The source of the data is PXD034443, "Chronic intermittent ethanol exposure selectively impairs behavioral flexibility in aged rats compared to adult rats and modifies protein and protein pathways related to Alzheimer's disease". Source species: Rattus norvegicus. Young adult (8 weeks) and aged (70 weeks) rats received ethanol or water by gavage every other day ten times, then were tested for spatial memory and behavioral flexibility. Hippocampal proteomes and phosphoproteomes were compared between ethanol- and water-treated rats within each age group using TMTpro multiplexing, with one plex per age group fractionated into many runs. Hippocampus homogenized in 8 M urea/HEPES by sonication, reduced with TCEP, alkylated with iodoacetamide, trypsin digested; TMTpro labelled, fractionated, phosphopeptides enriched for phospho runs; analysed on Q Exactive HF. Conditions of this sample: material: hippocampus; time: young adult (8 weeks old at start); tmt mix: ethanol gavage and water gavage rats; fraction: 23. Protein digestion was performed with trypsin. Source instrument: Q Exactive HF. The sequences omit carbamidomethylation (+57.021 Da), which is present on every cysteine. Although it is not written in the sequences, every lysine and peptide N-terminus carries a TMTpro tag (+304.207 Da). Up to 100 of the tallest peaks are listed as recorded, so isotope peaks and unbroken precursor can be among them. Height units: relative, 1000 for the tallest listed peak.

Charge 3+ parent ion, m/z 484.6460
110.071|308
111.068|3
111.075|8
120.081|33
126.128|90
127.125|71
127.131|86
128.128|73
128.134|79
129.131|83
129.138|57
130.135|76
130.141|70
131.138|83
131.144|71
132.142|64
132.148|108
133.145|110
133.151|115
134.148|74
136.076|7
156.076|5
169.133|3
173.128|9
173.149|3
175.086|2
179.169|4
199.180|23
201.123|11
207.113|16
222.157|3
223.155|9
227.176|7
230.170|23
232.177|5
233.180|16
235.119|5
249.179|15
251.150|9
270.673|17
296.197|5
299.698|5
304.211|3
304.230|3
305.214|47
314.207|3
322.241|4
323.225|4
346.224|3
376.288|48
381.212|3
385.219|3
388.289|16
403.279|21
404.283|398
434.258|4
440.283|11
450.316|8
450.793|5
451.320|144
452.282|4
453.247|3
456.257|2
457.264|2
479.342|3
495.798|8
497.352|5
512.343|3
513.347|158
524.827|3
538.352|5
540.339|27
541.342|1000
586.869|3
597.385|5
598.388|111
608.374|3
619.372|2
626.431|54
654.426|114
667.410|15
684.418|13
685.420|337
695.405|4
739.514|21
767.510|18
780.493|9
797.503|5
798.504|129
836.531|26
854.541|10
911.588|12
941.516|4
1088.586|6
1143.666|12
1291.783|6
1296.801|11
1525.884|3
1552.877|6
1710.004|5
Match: VHIISFK (0.99)
Mods: only the fixed ones
Formula: C57[13C]14H116N12[15N]4O15
Theoretical neutral mass: 1450.9157 Da
Error: +0.3 ppm
Explained intensity: 92%
Bonds covered: 6 of 6
Neutral mass: 1450.916 Da
Order not fixed by the main ion series: none
Identified fragments:
110.07 → immonium H
111.08 → immonium H M+1
120.08 → immonium F
126.13 → reporter
127.13 → reporter
127.13 → reporter
128.13 → reporter
128.13 → reporter
129.13 → reporter
129.14 → reporter
130.14 → reporter
130.14 → reporter
131.14 → reporter
131.14 → reporter
132.14 → reporter
132.15 → reporter
133.15 → reporter
133.15 → reporter
134.15 → reporter
173.13 → int IS-CO
199.18 → int II-CO
201.12 → int IS
223.16 → int HI-CO
227.18 → int II
251.15 → int HI
296.20 → int IIS-H2O
299.70 → y2 2+
305.21 → cleaved tag
314.21 → int IIS
376.29 → a1
404.28 → b1
451.32 → y1
513.35 → a2
524.83 → y6 2+
541.34 → b2
598.39 → y2
626.43 → a3
654.43 → b3
667.41 → y3-H2O
685.42 → y3
739.51 → a4
767.51 → b4
780.49 → y4-H2O
798.50 → y4
836.53 → b5-H2O
854.54 → b5
911.59 → y5